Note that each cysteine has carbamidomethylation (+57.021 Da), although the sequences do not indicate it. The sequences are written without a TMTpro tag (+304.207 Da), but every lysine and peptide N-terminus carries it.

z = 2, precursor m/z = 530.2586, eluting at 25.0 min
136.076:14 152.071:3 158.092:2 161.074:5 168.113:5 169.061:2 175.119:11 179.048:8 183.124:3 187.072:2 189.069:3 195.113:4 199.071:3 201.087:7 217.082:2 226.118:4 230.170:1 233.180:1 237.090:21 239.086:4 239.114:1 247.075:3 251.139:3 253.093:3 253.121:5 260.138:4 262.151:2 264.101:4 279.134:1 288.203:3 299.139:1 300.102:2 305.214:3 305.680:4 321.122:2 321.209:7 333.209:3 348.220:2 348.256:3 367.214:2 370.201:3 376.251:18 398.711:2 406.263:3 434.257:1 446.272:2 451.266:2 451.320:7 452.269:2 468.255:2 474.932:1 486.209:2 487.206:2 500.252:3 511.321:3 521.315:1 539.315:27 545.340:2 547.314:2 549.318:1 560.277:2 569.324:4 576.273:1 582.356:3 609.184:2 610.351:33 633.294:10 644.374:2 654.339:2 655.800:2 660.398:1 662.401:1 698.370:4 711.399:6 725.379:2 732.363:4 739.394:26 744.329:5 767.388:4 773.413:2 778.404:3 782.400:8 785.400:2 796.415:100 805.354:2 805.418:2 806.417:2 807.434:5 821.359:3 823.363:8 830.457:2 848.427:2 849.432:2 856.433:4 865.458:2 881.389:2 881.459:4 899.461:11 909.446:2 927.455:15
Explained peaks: b5 at 796.415 | b3 at 610.351 | b2 at 539.315 | b4 at 739.394 | b1 at 376.251 | b6 at 927.455 | Imm-Y at 136.076 | a6 at 899.461 | int AE at 201.087 | a4 at 711.399 | int GM-28 at 161.074 | y2 at 264.101 | a2 at 511.321 | intact tag at 305.214 | int GM at 189.069 | y2-17 at 247.075 | a1 at 348.256 | b5-18 at 778.404 | a3 at 582.356 | int EG at 187.072 | b6-18 at 909.446 | y3 at 321.122 | int EG-18 at 169.061
Call: AYAEGMN
Certainty: near certain
Alternatives: none
PTMs: only the fixed ones
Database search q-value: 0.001
Protein: Citrate synthase, mitochondrial (Cs, Q9CZU6)
Precursor neutral mass: 1058.503 Da
Residues whose order the peaks leave open: none

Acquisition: The sample was obtained from Mus musculus. Experimental condition: extract: streptavidin-enriched biotinylated proteins; fraction: fraction 2. Proteolysis was carried out with trypsin. Tandem mass spectra were obtained by HCD.